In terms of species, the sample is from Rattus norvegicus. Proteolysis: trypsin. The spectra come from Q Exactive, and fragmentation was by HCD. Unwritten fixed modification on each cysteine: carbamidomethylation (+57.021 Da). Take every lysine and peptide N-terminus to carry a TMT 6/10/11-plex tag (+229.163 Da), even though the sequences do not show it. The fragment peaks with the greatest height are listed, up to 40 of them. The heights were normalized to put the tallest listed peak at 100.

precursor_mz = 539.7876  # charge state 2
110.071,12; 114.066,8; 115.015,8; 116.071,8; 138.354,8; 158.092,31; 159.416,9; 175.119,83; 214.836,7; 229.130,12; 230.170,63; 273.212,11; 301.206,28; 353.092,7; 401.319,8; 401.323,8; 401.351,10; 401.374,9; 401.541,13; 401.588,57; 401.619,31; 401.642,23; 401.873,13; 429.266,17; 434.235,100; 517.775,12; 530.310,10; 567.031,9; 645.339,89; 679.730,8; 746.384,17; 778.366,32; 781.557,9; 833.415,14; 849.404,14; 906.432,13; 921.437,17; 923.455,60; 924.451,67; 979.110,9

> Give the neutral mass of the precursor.
M = (m/z − 1.00728) × 2 = 1077.561 Da.

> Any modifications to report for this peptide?
No.

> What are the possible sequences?
AGATDTSAR - 99%

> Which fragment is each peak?
y1: 175.119
y4: 434.235
y8: 778.366
b1: 301.206
b3: 429.266
b4: 530.310
b5: 645.339
b6: 746.384
b7: 833.415
y1-NH3: 158.092
y2-NH3: 229.130
a1: 273.212
cleaved tag: 230.170

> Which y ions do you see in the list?
y1, y4 and y8.

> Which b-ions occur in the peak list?
b1, b3, b4, b5, b6 and b7.

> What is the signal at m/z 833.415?
The identity of the m/z 833.415 peak is b7: the first 7 residues (AGATDTS), charge 1+.